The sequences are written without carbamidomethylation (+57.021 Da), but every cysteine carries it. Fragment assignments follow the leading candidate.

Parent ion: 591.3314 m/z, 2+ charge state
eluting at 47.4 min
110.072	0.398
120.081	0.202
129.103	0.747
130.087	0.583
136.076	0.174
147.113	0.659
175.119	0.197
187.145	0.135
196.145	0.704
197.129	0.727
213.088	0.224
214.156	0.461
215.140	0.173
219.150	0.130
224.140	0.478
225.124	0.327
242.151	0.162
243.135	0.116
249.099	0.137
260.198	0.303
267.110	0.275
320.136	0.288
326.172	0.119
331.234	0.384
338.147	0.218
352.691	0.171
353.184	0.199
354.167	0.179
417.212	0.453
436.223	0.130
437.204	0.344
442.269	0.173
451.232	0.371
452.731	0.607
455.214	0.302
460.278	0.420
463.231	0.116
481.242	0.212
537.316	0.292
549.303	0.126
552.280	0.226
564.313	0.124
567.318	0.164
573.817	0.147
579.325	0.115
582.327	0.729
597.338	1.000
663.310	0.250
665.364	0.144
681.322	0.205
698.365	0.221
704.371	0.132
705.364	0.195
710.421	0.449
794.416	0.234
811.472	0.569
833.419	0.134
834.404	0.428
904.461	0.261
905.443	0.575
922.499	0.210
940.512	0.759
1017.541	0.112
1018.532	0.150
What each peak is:
147.11: y1 +K
260.20: y2 +L
331.23: y3 +A
460.28: y4 +E
597.34: y5 +H
710.42: y6 +L
811.47: y7 +T
940.51: y8 +E
242.15: b2 +QL
129.10: y1-H2O
130.09: y1-NH3
442.27: y4-H2O
579.33: y5-H2O
922.50: y8-H2O
224.14: b2-H2O
225.12: b2-NH3
353.18: b3-H2O
354.17: b3-NH3
455.21: b4-NH3
567.32: b5-H2O
704.37: b6-H2O
705.36: b6-NH3
352.69: b6-H2O++
833.42: b7-H2O
834.40: b7-NH3
417.21: b7-H2O++
904.46: b8-H2O
905.44: b8-NH3
452.73: b8-H2O++
1017.54: b9-H2O
1018.53: b9-NH3
214.16: a2
582.33: prec-H2O++
187.15: int. TL-CO
197.13: int. TL-H2O
215.14: int. TL
243.14: int. LE
249.10: int. HE-H2O
267.11: int. HE
320.14: int. HEA-H2O
338.15: int. HEA
451.23: int. LHEA
481.24: int. ETLH
110.07: H immonium
Assignment: QLETLHEALK (99%)
Mods: none
Theoretical neutral mass: 1180.6452 Da
Mass error: +2.6 ppm
Matched intensity: 78%
Cleavages seen: 8 of 9
From protein: N-chimaerin (CHN1, P15882)
Residues whose order the peaks leave open: Q1-L2

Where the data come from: Source species: Homo sapiens. Fragmented by HCD.